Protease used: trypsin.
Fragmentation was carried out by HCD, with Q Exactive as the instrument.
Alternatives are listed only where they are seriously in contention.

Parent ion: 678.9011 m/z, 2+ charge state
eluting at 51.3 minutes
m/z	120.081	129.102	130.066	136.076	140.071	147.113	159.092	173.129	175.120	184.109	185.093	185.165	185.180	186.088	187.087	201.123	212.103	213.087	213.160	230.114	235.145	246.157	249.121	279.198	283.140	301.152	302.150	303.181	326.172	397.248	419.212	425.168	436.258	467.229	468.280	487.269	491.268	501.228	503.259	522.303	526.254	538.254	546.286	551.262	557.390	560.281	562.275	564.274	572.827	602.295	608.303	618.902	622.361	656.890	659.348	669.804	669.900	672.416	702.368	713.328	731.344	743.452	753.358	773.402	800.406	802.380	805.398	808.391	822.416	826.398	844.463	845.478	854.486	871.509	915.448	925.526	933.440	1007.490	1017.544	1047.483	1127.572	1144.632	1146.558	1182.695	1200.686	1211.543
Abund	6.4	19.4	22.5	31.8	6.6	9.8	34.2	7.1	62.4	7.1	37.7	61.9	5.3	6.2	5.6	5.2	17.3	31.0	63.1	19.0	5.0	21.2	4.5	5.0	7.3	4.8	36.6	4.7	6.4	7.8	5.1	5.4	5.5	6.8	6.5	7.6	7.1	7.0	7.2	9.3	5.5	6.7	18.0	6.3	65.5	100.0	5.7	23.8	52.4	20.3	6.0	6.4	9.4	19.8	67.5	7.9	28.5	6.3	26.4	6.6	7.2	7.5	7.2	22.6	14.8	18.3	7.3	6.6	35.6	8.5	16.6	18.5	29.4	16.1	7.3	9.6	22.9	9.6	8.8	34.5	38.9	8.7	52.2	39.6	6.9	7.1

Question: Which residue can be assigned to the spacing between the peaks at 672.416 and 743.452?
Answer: The distance between the peaks is 71.036, which fits the residue mass of alanine (A), 71.037.

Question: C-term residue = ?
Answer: R, that is, arginine.

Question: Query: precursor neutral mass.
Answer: The m/z less the proton mass (1.00728), all multiplied by 2, is 1355.788 Da.

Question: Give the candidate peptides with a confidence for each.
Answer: LVTTAGAADLLRR (confidence 0.99)

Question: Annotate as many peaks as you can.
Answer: y4 (557.390); b2 (213.160); y1 (175.120); a2 (185.165); y11 2+ (572.827); b12 (1182.695); y8-NH3 (854.486); precursor-H2O 2+ (669.900); TAG internal (230.114); TAG-H2O internal (212.103); y8 (871.509); y9-NH3 (925.526); y12 2+ (622.361); y10 2+ (522.303); b4-H2O (397.248); y6 (743.452); b5-H2O (468.280); y5 (672.416); y8 2+ (436.258); TAGA internal (301.152)

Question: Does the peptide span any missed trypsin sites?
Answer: Cleavage did not occur after R12; the total is 1.

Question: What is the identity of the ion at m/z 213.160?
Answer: The identity of the m/z 213.160 peak is b2: the first 2 residues (LV), charge 1+.

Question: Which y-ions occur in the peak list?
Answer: y1, y4, y5, y6, y8, y10, y11 and y12.

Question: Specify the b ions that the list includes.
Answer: b2 and b12.